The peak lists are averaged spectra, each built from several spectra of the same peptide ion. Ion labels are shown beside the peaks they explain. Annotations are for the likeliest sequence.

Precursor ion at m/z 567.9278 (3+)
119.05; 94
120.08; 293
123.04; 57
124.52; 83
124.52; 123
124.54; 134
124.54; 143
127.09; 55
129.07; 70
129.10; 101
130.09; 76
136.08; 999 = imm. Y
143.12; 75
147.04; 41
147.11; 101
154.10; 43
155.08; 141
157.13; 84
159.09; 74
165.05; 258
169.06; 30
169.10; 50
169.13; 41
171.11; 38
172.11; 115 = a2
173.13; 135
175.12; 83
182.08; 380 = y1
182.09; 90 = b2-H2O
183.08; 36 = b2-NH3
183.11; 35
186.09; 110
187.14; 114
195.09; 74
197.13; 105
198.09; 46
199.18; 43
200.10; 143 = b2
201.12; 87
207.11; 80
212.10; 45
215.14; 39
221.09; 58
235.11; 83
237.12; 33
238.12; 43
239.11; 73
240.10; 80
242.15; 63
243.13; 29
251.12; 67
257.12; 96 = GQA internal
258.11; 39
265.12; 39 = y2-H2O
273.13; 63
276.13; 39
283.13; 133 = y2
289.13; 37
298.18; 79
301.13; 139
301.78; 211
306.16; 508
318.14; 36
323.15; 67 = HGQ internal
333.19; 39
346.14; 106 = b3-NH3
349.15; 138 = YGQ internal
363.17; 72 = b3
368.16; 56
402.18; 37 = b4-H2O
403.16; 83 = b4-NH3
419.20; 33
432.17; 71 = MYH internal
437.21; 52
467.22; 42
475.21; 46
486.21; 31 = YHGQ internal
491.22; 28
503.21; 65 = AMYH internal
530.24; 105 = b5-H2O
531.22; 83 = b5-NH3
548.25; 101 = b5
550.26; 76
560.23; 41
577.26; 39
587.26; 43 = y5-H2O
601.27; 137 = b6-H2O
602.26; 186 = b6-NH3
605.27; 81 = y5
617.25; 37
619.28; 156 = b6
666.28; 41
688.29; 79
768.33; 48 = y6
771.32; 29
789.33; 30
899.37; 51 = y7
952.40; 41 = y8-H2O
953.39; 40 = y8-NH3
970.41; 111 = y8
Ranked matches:
  QAYGQALAMYHGQTY (prob. 99%)
PTMs: none
Calculated monoisotopic mass: 1700.7617 Da
Protein: Intermembrane phospholipid transport system binding protein MlaC (mlaC, P0ADV7)

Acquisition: The sample derives from Escherichia coli. Dissociation method: HCD.